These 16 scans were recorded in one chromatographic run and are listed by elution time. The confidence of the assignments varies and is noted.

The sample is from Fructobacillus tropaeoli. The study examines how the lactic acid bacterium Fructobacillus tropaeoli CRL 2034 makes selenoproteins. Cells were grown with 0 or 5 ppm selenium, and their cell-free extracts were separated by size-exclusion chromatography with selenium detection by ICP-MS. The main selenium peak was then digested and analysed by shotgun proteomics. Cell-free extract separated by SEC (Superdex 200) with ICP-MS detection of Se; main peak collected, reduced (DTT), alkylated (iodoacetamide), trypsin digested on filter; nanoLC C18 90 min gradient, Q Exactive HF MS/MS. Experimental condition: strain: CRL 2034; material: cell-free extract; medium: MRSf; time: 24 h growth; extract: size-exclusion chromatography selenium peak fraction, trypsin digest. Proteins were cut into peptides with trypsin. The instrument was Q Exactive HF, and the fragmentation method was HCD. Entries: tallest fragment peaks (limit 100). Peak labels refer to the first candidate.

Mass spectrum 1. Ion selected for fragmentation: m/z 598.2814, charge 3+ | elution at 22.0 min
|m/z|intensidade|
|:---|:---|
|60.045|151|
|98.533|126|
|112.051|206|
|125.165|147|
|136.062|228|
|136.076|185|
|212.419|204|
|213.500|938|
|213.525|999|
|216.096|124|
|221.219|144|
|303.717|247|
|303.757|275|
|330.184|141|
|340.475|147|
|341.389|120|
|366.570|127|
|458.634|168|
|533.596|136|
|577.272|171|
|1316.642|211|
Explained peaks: no assignments
Top candidate: unknown

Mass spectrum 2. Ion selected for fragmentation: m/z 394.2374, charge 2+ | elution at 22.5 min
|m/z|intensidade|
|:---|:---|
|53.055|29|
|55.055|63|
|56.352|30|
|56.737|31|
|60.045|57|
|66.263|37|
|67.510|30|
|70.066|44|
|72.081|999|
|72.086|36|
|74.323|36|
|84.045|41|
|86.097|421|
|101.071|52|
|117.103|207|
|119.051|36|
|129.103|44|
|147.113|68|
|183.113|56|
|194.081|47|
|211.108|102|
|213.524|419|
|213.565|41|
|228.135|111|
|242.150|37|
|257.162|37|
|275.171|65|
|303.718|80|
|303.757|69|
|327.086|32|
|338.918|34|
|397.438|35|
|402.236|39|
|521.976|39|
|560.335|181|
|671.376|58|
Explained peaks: no assignments
Top candidate: unknown

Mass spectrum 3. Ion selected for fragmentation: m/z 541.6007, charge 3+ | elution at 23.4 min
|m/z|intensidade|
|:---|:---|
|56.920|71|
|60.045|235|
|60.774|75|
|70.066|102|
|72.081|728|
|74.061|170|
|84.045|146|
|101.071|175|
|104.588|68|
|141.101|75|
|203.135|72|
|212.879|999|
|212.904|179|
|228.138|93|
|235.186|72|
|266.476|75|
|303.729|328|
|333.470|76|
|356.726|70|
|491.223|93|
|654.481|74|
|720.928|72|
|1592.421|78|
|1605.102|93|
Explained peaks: no assignments
Top candidate: unassigned

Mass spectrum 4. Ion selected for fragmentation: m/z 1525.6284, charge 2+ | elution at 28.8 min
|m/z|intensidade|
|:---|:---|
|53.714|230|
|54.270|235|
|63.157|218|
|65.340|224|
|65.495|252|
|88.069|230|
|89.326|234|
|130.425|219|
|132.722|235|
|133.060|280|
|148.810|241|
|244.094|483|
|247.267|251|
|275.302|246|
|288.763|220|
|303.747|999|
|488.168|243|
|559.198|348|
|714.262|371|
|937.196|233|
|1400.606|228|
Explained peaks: no assignments
Top candidate: no peptide assigned

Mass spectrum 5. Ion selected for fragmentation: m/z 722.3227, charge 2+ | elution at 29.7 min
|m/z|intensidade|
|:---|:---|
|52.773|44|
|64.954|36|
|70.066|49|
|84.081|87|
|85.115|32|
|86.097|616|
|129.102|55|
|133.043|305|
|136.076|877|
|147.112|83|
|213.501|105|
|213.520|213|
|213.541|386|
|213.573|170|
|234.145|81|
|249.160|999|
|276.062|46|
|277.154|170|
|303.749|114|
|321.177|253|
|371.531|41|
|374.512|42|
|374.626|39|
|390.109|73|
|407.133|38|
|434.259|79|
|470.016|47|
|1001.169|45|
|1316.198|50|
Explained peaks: no assignments
Top candidate: no confident match

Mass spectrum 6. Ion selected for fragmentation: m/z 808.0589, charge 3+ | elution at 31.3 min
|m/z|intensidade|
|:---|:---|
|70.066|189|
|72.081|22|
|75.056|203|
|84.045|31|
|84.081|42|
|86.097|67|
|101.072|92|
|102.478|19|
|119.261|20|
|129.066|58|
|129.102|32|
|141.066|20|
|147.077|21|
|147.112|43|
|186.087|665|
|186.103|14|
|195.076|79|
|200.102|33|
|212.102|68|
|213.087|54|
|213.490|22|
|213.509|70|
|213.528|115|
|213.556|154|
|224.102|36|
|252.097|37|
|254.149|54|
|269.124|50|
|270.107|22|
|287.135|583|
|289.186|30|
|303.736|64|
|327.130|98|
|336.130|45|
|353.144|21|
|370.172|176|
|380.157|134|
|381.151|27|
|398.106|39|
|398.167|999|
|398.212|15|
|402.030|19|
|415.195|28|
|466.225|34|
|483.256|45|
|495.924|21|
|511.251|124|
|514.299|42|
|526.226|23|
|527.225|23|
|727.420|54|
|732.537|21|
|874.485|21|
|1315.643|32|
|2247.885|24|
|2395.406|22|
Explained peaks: 70.07 P immonium | 84.05 E-H2O immonium | 84.08 K-NH3 immonium | 86.10 L/I immonium | 101.07 a1 | 129.10 y1-H2O | 147.08 y2-NH3++ | 147.11 y1 | 200.10 b2 | 511.25 b5-NH3 | 527.23 y9++
Top candidate: QAITNPDTISSIKSHM[Oxidation]GEEGYK
Reliability: weak

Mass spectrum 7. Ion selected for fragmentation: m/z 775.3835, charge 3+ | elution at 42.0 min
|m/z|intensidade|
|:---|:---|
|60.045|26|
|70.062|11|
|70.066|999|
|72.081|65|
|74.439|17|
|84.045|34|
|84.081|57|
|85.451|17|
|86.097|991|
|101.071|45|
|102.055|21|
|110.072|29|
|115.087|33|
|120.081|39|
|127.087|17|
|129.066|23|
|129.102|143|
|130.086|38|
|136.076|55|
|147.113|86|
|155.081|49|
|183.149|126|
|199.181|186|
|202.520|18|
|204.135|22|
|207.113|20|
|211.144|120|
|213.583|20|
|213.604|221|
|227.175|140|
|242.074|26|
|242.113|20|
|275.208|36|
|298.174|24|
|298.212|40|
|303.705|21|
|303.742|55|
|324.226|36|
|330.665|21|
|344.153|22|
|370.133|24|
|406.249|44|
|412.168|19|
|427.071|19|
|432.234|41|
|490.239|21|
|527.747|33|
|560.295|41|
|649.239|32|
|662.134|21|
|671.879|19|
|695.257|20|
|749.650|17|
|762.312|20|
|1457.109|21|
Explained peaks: 60.05 S immonium | 70.07 P immonium | 84.05 E-H2O immonium | 84.08 K-NH3 immonium | 86.10 L/I immonium | 101.07 Q immonium | 102.06 E immonium | 120.08 F immonium | 127.09 int(PG-CO) | 129.07 int(GA) | 129.10 y1-H2O | 130.09 y1-NH3 | 136.08 Y immonium | 147.11 y1 | 155.08 int(PG) | 183.15 int(PL-CO) | 199.18 int(LL-CO) | 211.14 int(PL) | 227.18 int(LL) | 242.11 int(PGS) | 275.21 y2 | 298.17 int(SPL) | 324.23 int(PLL) | 406.25 y3 | 432.23 b3 | 527.75 y9++ | 560.30 b5
Top candidate: RFQGAQGDSPLLPGSYEDMKK
Reliability: strong

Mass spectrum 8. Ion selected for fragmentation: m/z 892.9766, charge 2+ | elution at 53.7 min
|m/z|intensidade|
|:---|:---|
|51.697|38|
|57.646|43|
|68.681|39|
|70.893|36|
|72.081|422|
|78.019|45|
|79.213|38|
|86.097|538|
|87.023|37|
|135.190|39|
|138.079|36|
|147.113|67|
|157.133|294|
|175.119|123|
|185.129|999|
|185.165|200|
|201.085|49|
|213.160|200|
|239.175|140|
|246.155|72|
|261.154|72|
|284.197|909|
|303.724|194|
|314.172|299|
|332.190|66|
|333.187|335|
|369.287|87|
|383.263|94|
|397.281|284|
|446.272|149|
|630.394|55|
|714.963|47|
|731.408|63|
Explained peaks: no assignments
Top candidate: no confident match
Part of the spectrum fits: ALVIVDEGNQNALLSAR (2+, m/z 891.99): 175.12 y1 | 185.13 b2 | 246.16 y2 | 284.20 b3 | 333.19 y3 | 397.28 b4 | 446.27 y4 | 630.39 y6

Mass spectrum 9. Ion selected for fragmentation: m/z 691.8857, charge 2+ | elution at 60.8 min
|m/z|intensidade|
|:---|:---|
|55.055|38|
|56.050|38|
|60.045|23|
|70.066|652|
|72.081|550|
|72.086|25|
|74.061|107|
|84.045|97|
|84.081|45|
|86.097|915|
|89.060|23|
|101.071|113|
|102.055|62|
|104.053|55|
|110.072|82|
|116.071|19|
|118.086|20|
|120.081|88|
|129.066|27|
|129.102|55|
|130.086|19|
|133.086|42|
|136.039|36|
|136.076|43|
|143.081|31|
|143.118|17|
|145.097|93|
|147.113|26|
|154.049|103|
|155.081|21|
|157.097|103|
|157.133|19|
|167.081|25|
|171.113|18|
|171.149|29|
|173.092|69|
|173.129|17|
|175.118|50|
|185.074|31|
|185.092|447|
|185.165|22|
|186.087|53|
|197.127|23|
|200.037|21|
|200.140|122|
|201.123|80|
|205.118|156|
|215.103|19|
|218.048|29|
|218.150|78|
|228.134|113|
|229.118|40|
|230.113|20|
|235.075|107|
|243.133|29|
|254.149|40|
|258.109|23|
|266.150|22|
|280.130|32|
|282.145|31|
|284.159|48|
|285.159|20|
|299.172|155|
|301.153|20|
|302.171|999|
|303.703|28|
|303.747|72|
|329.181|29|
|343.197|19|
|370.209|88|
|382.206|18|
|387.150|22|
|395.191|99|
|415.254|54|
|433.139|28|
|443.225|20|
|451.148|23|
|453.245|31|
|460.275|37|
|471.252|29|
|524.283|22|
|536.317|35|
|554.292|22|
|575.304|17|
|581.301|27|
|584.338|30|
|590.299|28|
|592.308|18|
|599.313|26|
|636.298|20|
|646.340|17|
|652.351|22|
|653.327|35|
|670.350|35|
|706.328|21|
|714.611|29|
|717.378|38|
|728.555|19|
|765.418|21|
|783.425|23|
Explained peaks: no assignments
Top candidate: unidentified
Part of the spectrum fits: QGISMHMQTLVEAADLEAK (3+, m/z 691.34): 147.11 y1 | 186.09 b2 | 218.15 y2 | 299.17 b3 | 460.28 y4 | 575.30 y5 | 646.34 y6 | 717.38 y7

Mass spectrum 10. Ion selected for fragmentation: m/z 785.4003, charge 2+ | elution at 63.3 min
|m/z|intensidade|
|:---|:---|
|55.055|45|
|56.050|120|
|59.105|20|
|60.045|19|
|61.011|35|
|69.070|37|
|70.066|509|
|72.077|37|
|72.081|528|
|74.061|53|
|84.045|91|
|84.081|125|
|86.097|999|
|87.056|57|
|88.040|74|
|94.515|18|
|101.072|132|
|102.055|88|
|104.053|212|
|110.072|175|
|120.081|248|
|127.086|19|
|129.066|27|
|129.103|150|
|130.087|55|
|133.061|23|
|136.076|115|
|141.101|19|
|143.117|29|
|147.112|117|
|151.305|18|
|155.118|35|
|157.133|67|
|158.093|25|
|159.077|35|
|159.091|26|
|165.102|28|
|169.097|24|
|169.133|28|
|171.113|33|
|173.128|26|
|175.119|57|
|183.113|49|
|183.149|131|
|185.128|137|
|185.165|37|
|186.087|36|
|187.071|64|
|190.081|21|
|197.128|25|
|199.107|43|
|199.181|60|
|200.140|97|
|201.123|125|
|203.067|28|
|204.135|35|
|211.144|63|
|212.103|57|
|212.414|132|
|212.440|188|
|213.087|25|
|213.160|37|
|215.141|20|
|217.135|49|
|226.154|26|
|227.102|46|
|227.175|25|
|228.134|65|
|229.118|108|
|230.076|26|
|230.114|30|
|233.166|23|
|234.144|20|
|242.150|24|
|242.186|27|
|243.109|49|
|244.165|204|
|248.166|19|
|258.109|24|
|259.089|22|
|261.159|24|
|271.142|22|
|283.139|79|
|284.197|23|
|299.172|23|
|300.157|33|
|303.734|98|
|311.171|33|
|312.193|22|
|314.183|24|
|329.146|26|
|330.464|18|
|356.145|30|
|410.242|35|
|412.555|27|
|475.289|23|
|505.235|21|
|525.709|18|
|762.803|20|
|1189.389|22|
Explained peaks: no assignments
Top candidate: unassigned

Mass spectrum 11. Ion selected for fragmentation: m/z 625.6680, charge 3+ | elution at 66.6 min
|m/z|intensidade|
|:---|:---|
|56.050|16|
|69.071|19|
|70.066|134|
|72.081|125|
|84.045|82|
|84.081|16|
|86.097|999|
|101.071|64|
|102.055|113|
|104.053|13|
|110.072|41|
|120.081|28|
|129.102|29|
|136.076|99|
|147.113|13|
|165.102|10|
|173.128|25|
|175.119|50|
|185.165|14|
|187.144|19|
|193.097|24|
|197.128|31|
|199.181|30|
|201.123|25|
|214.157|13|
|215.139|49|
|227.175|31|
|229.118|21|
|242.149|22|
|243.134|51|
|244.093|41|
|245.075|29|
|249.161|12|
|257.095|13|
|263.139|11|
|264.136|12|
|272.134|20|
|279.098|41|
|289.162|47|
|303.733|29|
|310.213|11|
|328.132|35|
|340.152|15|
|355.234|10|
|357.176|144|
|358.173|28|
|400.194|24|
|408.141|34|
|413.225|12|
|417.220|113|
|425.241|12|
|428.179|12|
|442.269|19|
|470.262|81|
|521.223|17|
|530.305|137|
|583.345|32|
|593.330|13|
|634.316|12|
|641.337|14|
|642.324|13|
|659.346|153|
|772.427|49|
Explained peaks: no assignments
Top candidate: not identified

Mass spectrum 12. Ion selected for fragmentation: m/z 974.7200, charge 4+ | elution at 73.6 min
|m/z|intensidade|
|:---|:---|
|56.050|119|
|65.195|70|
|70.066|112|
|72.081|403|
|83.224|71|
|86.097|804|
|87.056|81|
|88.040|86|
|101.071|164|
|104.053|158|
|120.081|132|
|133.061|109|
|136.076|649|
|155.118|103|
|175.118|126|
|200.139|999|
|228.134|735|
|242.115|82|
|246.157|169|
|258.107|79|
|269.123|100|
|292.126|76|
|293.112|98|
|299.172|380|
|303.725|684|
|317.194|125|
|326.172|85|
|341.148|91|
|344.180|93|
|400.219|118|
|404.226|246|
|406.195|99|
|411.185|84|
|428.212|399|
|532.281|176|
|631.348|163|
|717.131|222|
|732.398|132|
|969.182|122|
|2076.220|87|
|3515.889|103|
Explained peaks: no assignments
Top candidate: no peptide assigned
Part of the spectrum fits: NIAEPTMAYQGTQATSAVELYEMAYASTGLTVQSAAR (4+, m/z 974.47): 175.12 y1 | 228.13 b2 | 246.16 y2 | 299.17 b3 | 317.19 y3 | 404.23 y4 | 428.21 b4 | 532.28 y5 | 631.35 y6 | 732.40 y7

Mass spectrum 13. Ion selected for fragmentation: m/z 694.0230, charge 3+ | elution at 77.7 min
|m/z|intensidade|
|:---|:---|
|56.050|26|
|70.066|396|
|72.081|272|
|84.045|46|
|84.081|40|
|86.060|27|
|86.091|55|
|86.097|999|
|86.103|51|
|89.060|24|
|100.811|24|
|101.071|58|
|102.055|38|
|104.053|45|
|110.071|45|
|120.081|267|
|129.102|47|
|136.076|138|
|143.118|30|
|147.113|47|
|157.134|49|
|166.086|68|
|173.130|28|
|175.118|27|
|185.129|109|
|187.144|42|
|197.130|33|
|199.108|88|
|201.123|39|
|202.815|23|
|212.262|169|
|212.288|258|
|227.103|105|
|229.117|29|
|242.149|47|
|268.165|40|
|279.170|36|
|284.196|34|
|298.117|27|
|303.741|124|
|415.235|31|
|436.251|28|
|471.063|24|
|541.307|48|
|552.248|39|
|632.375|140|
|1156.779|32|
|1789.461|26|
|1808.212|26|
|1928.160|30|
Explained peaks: 70.07 P immonium | 72.08 V immonium | 84.05 a1 | 84.08 K-NH3 immonium | 86.10 L/I immonium | 101.07 Q immonium | 102.06 E immonium | 110.07 H immonium | 120.08 F immonium | 129.10 y1-H2O | 147.11 y1 | 157.13 int(AL-CO) | 185.13 int(AL) | 197.13 int(PV) | 199.11 int(PE-CO) | 201.12 y2-NH3 | 227.10 int(PE) | 229.12 int(LD) | 268.17 y5++ | 298.12 b2 | 415.24 int(PVAF) | 436.25 y4 | 632.38 y6
Top candidate: [Gln->pyro-Glu]-QWFLDHALDLPEPVAFAK
Reliability: weak

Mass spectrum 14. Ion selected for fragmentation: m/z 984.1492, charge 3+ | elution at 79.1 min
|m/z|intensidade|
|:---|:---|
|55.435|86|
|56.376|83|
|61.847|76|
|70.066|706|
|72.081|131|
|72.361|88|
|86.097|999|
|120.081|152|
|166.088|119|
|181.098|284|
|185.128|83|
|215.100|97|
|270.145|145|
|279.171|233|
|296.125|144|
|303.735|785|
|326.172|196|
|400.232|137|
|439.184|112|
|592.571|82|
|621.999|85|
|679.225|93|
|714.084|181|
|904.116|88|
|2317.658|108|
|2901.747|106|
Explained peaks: no assignments
Top candidate: unidentified

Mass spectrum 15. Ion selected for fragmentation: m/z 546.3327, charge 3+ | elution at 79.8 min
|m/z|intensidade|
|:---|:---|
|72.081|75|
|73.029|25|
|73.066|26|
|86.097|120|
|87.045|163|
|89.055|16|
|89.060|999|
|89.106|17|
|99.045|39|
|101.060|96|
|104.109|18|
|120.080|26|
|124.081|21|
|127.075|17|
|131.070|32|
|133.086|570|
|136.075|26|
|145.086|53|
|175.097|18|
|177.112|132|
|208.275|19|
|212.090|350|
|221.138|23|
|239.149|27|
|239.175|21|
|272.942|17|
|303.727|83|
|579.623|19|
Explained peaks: no assignments
Top candidate: none found

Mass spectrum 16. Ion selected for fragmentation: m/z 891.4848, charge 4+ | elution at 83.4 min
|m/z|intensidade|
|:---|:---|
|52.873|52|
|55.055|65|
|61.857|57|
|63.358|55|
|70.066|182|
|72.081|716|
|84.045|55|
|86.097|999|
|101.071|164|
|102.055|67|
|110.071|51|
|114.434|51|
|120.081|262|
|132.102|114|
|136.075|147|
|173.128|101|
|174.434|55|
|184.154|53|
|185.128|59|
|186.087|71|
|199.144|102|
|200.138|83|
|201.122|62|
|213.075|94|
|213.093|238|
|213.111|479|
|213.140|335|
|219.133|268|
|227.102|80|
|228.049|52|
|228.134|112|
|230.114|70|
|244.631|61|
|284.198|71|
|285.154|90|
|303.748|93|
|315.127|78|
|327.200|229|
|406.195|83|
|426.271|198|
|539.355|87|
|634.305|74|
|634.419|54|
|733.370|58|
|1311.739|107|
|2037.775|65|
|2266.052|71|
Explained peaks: no assignments
Top candidate: unknown